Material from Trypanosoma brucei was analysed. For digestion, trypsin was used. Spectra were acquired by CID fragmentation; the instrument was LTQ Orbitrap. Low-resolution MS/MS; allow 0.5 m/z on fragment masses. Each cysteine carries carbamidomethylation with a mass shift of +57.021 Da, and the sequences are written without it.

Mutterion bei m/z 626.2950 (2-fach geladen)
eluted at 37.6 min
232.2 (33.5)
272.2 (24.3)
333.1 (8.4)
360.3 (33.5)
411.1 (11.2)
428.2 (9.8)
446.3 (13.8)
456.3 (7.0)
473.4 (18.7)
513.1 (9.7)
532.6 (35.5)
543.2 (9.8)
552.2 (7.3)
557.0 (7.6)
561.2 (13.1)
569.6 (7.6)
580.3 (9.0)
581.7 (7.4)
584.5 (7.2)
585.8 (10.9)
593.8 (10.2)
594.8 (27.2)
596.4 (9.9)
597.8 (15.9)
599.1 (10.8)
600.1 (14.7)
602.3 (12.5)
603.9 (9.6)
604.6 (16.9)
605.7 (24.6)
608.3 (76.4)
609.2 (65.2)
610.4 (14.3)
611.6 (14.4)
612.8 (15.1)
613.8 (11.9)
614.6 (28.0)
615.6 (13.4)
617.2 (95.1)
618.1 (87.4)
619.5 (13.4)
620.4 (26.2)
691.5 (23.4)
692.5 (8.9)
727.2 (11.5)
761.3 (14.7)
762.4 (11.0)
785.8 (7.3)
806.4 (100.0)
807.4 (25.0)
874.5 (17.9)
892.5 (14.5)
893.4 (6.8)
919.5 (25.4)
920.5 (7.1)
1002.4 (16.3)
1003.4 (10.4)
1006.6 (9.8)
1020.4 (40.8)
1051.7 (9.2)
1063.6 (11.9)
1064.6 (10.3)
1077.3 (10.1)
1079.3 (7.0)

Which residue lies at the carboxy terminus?
R = arginine.

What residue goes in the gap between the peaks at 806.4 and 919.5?
With a residue mass of 113.1, leucine or isoleucine (L/I) matches the gap of 113.1.

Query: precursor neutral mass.
Subtract 1.00728 from the m/z and multiply the result by 2: 1250.575 Da.

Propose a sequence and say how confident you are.
- GMGSIDAM[Oxidation]LQGR (99%)

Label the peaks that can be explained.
{"232.2": "y2", "360.3": "y3", "473.4": "y4", "620.4": "y5", "691.5": "y6", "806.4": "y7", "919.5": "y8", "1006.6": "y9", "1063.6": "y10", "532.6": "y10++", "597.8": "y11++", "333.1": "b4", "446.3": "b5", "561.2": "b6", "892.5": "b9", "1020.4": "b10", "456.3": "y4-NH3", "602.3": "y5-H2O", "428.2": "b5-H2O", "543.2": "b6-H2O", "761.3": "b8-H2O", "874.5": "b9-H2O", "1002.4": "b10-H2O", "617.2": "precursor-H2O++", "692.5": "y6 isotope", "807.4": "y7 isotope", "893.4": "b9 isotope", "920.5": "y8 isotope", "1003.4": "b10-H2O isotope"}

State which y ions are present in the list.
y2, y3, y4, y5, y6, y7, y8, y9, y10 and y11.

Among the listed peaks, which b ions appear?
b4, b5, b6, b9 and b10.

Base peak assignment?
At m/z 806.4: y7, corresponding to the last 7 residues (DAMLQGR), charge 1+.

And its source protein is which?
Inosine-5'-monophosphate dehydrogenase (P50098), residues 407 to 418.